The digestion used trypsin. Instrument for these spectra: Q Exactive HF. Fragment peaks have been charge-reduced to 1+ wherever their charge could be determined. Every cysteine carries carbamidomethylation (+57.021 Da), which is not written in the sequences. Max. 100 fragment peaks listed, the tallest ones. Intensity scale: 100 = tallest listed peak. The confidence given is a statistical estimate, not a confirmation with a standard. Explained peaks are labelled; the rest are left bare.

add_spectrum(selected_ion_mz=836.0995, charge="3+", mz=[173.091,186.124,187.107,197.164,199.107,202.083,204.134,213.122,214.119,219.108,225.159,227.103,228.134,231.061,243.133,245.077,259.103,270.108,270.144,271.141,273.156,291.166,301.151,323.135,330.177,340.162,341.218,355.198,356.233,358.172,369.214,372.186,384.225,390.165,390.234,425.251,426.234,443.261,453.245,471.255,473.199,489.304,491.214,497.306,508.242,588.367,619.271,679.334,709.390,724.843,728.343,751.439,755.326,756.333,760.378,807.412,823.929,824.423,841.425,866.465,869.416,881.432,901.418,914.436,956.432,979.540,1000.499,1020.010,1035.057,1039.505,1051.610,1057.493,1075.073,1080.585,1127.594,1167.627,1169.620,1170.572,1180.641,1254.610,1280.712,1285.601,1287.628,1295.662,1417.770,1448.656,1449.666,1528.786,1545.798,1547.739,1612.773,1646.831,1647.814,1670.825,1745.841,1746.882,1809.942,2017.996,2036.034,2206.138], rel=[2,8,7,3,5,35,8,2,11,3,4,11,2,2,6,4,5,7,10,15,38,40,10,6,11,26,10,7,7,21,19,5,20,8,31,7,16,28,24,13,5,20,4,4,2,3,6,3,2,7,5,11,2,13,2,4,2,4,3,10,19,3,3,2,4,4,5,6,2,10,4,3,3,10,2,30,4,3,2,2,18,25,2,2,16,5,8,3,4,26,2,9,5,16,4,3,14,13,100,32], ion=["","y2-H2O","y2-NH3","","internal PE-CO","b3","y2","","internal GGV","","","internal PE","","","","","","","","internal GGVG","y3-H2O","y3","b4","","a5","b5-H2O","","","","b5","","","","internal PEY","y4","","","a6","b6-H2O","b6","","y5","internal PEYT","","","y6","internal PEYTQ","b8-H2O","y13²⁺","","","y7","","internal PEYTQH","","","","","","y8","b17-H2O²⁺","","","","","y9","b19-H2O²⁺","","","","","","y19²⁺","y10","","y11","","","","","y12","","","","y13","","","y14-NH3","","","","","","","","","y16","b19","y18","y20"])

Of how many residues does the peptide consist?
Residues: 24.

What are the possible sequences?
1. SGGVGLPEYTQHLSTIDYVVVSGK, probability 99%